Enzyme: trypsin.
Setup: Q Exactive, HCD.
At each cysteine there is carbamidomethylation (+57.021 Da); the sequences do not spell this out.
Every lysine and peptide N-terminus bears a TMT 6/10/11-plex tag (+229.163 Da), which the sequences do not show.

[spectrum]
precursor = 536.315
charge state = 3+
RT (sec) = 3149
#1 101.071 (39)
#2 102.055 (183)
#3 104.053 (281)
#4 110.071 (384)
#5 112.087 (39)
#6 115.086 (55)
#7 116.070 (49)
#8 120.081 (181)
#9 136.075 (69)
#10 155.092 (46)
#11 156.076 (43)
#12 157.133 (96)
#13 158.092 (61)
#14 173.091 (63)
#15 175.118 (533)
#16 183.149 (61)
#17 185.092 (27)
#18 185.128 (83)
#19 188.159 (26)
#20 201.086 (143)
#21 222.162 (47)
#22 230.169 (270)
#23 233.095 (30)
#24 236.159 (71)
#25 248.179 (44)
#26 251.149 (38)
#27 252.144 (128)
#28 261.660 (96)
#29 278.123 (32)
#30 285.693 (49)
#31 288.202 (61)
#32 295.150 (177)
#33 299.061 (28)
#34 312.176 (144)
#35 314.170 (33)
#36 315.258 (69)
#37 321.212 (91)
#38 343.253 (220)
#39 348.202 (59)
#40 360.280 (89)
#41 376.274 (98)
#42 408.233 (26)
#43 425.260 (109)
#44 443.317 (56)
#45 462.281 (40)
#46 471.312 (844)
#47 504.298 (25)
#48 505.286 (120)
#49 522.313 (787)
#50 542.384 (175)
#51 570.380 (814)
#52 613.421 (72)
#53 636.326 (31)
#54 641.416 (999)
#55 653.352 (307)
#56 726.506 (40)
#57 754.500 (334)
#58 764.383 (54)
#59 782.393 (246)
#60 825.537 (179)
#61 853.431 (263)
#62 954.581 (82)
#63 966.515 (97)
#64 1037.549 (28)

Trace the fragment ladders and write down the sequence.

For precursor m/z 536.315 and charge 3+: neutral mass 1605.923 Da.

y-ion series, C-terminus onward, starting at 19.018 (water plus a proton):
y1 175.118: +156.100 = R
y2 312.176: +137.058 = H
y3 425.260: +113.084 = L/I
y4 522.313: +97.053 = P
y5 653.352: +131.039 = M
y6 782.393: +129.041 = E
y7 853.431: +71.038 = A
y8 966.515: +113.084 = L/I
y9 1037.549: +71.034 = A
From the end of the y ladder to the whole peptide (MH+): 569.38 = residues left unassigned

Reading from the N-terminal end, the b series starts at a proton (1.007):
b1 343.253: +342.246 = L/I with the terminal +229.16
b2 471.312: +128.059 = Q
b3 570.380: +99.068 = V
b4 641.416: +71.036 = A
b5 754.500: +113.084 = L/I
b6 825.537: +71.037 = A
b7 954.581: +129.044 = E

The peptide that matches is LQVALAEMPLHR, with a calculated mass of 1605.923 Da. These steps cannot tell L from I.

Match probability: 99%
Peak assignments:
- 101.07: Imm-Q
- 102.06: Imm-E
- 104.05: Imm-M
- 110.07: Imm-H
- 112.09: Imm-R-NH3
- 157.13: int AL-CO
- 158.09: y1-NH3
- 173.09: int AE-CO
- 175.12: y1
- 185.13: int AL
- 201.09: int AE
- 230.17: whole tag
- 251.15: int LH
- 261.66: y4++
- 295.15: y2-NH3
- 312.18: y2
- 314.17: int LAE
- 315.26: a1
- 343.25: b1
- 348.20: int PLH
- 408.23: y3-NH3
- 425.26: y3
- 443.32: a2
- 471.31: b2
- 505.29: y4-NH3
- 522.31: y4
- 542.38: a3
- 570.38: b3
- 613.42: a4
- 636.33: y5-NH3
- 641.42: b4
- 653.35: y5
- 726.51: a5
- 754.50: b5
- 764.38: y6-H2O
- 782.39: y6
- 825.54: b6
- 853.43: y7
- 954.58: b7
- 966.52: y8
- 1037.55: y9